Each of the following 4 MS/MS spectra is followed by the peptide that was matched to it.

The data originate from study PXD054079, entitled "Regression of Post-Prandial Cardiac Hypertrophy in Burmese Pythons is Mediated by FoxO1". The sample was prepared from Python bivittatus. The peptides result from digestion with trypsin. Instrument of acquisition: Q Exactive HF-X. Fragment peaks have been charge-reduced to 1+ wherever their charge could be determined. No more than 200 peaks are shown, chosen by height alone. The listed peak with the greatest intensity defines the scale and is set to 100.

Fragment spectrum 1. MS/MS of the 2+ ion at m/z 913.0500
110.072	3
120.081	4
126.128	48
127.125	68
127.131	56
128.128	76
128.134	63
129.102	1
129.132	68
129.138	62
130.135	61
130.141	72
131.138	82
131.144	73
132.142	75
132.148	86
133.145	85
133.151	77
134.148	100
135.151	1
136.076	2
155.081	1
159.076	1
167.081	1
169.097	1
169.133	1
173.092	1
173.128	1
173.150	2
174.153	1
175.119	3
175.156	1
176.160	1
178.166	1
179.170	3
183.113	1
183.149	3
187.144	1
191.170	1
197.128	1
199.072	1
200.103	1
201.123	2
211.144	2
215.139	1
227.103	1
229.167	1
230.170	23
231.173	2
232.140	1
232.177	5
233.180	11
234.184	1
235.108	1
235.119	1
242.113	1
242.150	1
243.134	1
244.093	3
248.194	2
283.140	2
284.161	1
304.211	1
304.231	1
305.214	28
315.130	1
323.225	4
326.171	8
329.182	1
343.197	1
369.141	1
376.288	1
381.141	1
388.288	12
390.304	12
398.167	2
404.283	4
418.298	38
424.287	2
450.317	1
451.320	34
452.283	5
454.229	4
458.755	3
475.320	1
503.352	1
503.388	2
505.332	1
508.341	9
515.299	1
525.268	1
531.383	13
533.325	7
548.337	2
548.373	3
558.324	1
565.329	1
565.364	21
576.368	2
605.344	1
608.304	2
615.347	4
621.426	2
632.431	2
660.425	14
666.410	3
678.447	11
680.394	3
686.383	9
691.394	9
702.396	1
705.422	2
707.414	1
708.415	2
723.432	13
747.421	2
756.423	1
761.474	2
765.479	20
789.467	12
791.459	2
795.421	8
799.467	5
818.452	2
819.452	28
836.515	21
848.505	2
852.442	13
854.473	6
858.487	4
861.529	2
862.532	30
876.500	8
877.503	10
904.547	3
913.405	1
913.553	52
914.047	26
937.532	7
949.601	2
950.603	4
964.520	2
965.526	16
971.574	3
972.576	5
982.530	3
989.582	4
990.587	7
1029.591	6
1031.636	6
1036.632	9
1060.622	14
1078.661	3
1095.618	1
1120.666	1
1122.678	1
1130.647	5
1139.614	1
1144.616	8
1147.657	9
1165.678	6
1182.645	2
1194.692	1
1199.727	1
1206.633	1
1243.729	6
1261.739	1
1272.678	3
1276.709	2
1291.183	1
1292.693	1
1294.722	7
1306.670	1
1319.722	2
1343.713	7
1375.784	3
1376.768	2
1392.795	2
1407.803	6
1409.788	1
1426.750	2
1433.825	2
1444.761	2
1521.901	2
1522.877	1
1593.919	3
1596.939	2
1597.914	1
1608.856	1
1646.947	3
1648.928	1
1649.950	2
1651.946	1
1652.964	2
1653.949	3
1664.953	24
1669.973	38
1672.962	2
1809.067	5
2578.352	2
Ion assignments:
| m/z | ion |
|---|---|
| 126.128 | reporter |
| 127.125 | reporter |
| 127.131 | reporter |
| 128.128 | reporter |
| 128.134 | reporter |
| 129.132 | reporter |
| 129.138 | reporter |
| 130.135 | reporter |
| 130.141 | reporter |
| 131.138 | reporter |
| 131.144 | reporter |
| 132.142 | reporter |
| 132.148 | reporter |
| 133.145 | reporter |
| 133.151 | reporter |
| 134.148 | reporter |
| 135.151 | reporter |
| 305.214 | intact tag |
| 390.304 | a1 |
| 418.298 | b1 |
| 451.320 | y1 |
| 503.388 | a2 |
| 531.383 | b2 |
| 548.337 | y2-NH3 |
| 565.364 | y2 |
| 632.431 | a3 |
| 660.425 | b3 |
| 678.447 | y3 |
| 761.474 | a4 |
| 765.479 | y4 |
| 789.467 | b4 |
| 836.515 | y5 |
| 848.505 | a5 |
| 858.487 | b5-H2O |
| 876.500 | b5 |
| 949.601 | y6 |
| 971.574 | b6-H2O |
| 989.582 | b6 |
| 1036.632 | y7 |
| 1060.622 | b7 |
| 1147.657 | b8 |
| 1165.678 | y8 |
| 1276.709 | y9-H2O |
| 1294.722 | y9 |
| 1407.803 | y10 |
Likeliest peptide: [TMTpro]-LLEESIASLNK[TMTpro]
P(correct): 0.99
Modifications: a TMTpro tag on the N-terminus and a TMTpro tag on K11
Neutral mass: 1824.085 Da
Stretches of unproven order: none

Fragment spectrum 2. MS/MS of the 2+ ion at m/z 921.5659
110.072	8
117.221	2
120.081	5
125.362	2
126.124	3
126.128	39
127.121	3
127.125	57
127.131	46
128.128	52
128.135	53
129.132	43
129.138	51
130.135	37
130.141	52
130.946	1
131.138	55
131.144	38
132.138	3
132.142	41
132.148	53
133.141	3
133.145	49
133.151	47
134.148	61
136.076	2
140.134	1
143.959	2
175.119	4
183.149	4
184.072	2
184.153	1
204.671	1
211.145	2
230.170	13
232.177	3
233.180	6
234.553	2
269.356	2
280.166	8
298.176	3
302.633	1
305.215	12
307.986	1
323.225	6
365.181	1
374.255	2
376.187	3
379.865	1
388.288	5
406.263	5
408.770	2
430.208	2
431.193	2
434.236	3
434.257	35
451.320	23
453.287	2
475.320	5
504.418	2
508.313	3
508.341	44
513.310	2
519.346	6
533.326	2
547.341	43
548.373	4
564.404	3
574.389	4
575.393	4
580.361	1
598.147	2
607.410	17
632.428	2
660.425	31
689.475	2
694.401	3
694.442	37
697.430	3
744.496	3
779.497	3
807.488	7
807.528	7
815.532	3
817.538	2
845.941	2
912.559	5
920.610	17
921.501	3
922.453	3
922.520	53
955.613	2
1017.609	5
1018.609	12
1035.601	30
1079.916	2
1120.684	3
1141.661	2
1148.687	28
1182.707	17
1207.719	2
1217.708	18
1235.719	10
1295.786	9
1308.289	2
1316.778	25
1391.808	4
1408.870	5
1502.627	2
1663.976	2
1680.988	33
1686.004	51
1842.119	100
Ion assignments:
| m/z | ion |
|---|---|
| 120.081 | F immonium |
| 126.124 | reporter |
| 126.128 | reporter |
| 127.121 | reporter |
| 127.125 | reporter |
| 127.131 | reporter |
| 128.128 | reporter |
| 128.135 | reporter |
| 129.132 | reporter |
| 129.138 | reporter |
| 130.135 | reporter |
| 130.141 | reporter |
| 131.138 | reporter |
| 131.144 | reporter |
| 132.138 | reporter |
| 132.142 | reporter |
| 132.148 | reporter |
| 133.141 | reporter |
| 133.145 | reporter |
| 133.151 | reporter |
| 134.148 | reporter |
| 305.215 | intact tag |
| 376.187 | internal IFD |
| 406.263 | a1 |
| 434.257 | b1 |
| 451.320 | y1 |
| 508.341 | y2 |
| 519.346 | a2 |
| 547.341 | b2 |
| 607.410 | y3 |
| 632.428 | a3 |
| 660.425 | b3 |
| 694.442 | y4 |
| 779.497 | a4 |
| 807.488 | b4 |
| 807.528 | y5 |
| 912.559 | precursor-H2O++ |
| 1018.609 | y7-NH3 |
| 1035.601 | b6 |
| 1148.687 | b7 |
| 1182.707 | y8 |
| 1207.719 | a8 |
| 1217.708 | b8-H2O |
| 1235.719 | b8 |
| 1295.786 | y9 |
| 1316.778 | b9-H2O |
| 1391.808 | b10 |
| 1408.870 | y10 |
| 1842.119 | precursor |
Likeliest peptide: [TMTpro]-EIIFDLLSVGK[TMTpro]
P(correct): 0.99
Modifications: a TMTpro tag on the N-terminus and a TMTpro tag on K11
Neutral mass: 1841.117 Da
Stretches of unproven order: D5-L6

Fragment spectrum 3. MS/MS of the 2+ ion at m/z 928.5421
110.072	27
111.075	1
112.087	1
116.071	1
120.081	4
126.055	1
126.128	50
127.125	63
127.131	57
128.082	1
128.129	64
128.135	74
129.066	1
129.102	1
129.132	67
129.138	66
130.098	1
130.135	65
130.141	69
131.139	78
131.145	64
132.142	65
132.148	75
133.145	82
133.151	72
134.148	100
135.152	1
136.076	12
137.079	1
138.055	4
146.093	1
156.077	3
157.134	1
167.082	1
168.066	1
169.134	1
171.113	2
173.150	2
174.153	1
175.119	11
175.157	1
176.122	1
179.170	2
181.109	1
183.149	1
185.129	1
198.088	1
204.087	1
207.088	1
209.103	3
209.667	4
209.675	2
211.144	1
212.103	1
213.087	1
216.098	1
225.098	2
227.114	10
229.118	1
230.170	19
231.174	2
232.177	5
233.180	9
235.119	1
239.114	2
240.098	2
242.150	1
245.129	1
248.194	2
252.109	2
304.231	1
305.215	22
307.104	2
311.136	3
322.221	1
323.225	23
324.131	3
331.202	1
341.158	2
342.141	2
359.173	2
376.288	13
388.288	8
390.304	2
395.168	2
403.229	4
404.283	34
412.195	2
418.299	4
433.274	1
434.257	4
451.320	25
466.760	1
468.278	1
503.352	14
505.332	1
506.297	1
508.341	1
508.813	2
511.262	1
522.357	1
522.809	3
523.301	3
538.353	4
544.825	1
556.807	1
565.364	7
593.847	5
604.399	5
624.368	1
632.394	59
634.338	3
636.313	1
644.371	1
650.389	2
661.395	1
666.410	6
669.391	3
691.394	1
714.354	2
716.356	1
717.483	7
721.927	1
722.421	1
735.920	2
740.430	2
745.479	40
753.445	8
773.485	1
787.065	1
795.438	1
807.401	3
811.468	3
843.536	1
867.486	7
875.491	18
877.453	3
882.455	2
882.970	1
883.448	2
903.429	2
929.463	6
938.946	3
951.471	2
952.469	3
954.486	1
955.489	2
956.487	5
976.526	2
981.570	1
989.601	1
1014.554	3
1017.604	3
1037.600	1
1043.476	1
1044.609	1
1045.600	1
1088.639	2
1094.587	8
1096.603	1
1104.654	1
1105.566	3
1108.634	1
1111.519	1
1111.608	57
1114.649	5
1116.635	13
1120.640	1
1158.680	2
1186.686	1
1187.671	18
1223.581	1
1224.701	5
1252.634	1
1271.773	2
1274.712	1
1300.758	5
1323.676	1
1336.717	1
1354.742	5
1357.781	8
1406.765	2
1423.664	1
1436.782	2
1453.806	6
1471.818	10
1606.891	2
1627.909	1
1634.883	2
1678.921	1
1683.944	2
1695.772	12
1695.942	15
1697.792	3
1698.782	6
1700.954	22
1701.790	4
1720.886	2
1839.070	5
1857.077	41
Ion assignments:
| m/z | ion |
|---|---|
| 120.081 | F immonium |
| 126.128 | reporter |
| 127.125 | reporter |
| 127.131 | reporter |
| 128.129 | reporter |
| 128.135 | reporter |
| 129.132 | reporter |
| 129.138 | reporter |
| 130.135 | reporter |
| 130.141 | reporter |
| 131.139 | reporter |
| 131.145 | reporter |
| 132.142 | reporter |
| 132.148 | reporter |
| 133.145 | reporter |
| 133.151 | reporter |
| 134.148 | reporter |
| 135.152 | reporter |
| 305.215 | intact tag |
| 359.173 | internal PFN |
| 376.288 | a1 |
| 404.283 | b1 |
| 451.320 | y1 |
| 503.352 | b2 |
| 565.364 | y2 |
| 604.399 | a3 |
| 632.394 | b3 |
| 666.410 | y3 |
| 717.483 | a4 |
| 745.479 | b4 |
| 753.445 | y4 |
| 867.486 | y5 |
| 989.601 | b6 |
| 1014.554 | y6 |
| 1094.587 | y7-NH3 |
| 1111.608 | y7 |
| 1224.701 | y8 |
| 1336.717 | y9-NH3 |
Likeliest peptide: [TMTpro]-VVEIPFNSTNK[TMTpro]
P(correct): 0.99
Modifications: a TMTpro tag on the N-terminus and a TMTpro tag on K11
Neutral mass: 1855.070 Da
Stretches of unproven order: none

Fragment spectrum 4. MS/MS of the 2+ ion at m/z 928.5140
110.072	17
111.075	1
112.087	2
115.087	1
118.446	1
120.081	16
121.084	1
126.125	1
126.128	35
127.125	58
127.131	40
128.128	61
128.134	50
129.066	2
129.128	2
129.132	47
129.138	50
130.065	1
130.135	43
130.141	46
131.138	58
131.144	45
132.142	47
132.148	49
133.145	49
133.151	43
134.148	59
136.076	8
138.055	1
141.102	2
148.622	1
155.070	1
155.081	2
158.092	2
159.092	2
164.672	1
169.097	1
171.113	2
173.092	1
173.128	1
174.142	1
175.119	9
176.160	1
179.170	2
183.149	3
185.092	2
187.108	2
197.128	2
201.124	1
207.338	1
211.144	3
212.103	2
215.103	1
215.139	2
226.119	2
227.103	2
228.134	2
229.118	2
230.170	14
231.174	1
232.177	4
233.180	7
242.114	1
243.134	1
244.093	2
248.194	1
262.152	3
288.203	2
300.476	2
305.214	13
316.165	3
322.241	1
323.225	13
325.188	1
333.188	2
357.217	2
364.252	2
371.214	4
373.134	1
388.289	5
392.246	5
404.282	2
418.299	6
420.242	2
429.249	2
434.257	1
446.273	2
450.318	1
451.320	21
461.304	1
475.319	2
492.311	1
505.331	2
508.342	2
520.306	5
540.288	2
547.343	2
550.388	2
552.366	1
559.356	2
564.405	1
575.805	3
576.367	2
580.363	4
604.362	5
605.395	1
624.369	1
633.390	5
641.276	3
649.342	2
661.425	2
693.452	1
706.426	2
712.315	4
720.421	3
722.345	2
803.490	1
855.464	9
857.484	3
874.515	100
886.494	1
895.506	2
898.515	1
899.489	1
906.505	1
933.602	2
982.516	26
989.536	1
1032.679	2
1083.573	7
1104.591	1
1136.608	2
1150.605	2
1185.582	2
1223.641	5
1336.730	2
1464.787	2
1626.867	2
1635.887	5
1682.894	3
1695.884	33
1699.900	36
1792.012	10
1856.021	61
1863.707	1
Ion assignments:
| m/z | ion |
|---|---|
| 112.087 | R-NH3 immonium |
| 120.081 | F immonium |
| 121.084 | F immonium isotope |
| 126.125 | reporter |
| 126.128 | reporter |
| 127.125 | reporter |
| 127.131 | reporter |
| 128.128 | reporter |
| 128.134 | reporter |
| 129.128 | reporter |
| 129.132 | reporter |
| 129.138 | reporter |
| 130.135 | reporter |
| 130.141 | reporter |
| 131.138 | reporter |
| 131.144 | reporter |
| 132.142 | reporter |
| 132.148 | reporter |
| 133.145 | reporter |
| 133.151 | reporter |
| 134.148 | reporter |
| 158.092 | y1-NH3 |
| 175.119 | y1 |
| 305.214 | intact tag |
| 316.165 | y3-NH3 |
| 333.188 | y3 |
| 364.252 | a1 |
| 392.246 | b1 |
| 429.249 | y4-NH3 |
| 446.273 | y4 |
| 492.311 | a2 |
| 520.306 | b2 |
| 559.356 | y5 |
| 605.395 | a3 |
| 633.390 | b3 |
| 706.426 | y6 |
| 720.421 | b4 |
| 857.484 | y8-NH3 |
| 874.515 | y8 |
| 982.516 | b6 |
| 989.536 | y9 |
| 1136.608 | y10 |
| 1150.605 | b8 |
| 1223.641 | y11 |
| 1336.730 | y12 |
| 1464.787 | y13 |
| 1856.021 | precursor |
Likeliest peptide: [TMTpro]-SQLSFDPAFLLTGR
P(correct): 0.99
Modifications: a TMTpro tag on the N-terminus
Neutral mass: 1855.013 Da
Stretches of unproven order: P7-A8, T12-G13